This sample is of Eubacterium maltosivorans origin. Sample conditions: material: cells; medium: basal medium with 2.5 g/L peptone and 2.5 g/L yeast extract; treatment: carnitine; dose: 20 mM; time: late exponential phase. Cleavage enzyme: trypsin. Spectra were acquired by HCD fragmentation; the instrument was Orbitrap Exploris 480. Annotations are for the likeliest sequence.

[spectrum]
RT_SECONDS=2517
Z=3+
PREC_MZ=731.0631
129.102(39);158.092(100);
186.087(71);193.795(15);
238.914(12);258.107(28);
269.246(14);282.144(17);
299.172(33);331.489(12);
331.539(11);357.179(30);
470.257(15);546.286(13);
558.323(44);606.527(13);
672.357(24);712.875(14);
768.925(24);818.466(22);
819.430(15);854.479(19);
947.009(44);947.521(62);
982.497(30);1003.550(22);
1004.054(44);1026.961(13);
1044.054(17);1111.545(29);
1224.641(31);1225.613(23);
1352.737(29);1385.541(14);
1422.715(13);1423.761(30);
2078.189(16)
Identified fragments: [(158.092, "a2"), (186.087, "b2"), (1004.054, "y19(2+)+i"), (558.323, "y6"), (947.009, "y18(2+)"), (129.102, "y1-H2O"), (299.172, "b3"), (1224.641, "y11"), (982.497, "y9"), (357.179, "DAAV internal"), (1423.761, "y13"), (1111.545, "y10"), (1352.737, "y12"), (258.107, "DAA internal"), (768.925, "y14(2+)"), (672.357, "y7"), (818.466, "y15(2+)"), (1003.550, "y19(2+)"), (282.144, "b3-NH3"), (819.430, "y8")]
Peptide candidates:
#1 NALDAAVLAKLEYFNPAGSVK (prob. 99%)
Modifications: none
Elemental formula: C100H159N25O30
Intensity explained: 70%
Bond coverage: 12 of 20
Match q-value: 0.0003
Protein match: Cysteine synthase (cysK, A0A4P9CC48)
Precursor neutral mass: 2190.167 Da